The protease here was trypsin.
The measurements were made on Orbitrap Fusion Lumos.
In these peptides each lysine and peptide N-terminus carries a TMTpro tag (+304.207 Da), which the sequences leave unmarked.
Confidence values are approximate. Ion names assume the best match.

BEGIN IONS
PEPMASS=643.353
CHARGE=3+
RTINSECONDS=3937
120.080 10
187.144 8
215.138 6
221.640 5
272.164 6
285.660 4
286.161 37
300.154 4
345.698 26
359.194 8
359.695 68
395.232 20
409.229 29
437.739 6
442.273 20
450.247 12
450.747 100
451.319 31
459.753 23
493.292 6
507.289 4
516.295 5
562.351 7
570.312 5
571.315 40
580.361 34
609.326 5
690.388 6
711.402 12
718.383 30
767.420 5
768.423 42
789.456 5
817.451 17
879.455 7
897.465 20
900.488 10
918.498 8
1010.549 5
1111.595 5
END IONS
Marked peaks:
450.75	b5-18^2
359.70	b3^2
768.42	y4
571.32	b2
286.16	b2^2
580.36	y2
451.32	y1
718.38	b3
409.23	b4^2
459.75	b5^2
442.27	b1
897.47	y5
817.45	b4
711.40	y3
120.08	imm. F
900.49	b5-18
918.50	b5
187.14	int TL-28
879.46	y5-18
562.35	y2-18
215.14	int TL
690.39	a3
1010.55	y6
516.30	b6^2
609.33	b8^2
789.46	a4
1111.60	y7
221.64	b1^2
507.29	b6-18^2
300.15	int LEG
Leading candidate: HEFVTLEGMEK
Certainty: 0.99
Theoretical neutral mass: 1927.0370 Da; Cleavages seen: 10 of 10; Observed mass: 1927.037 Da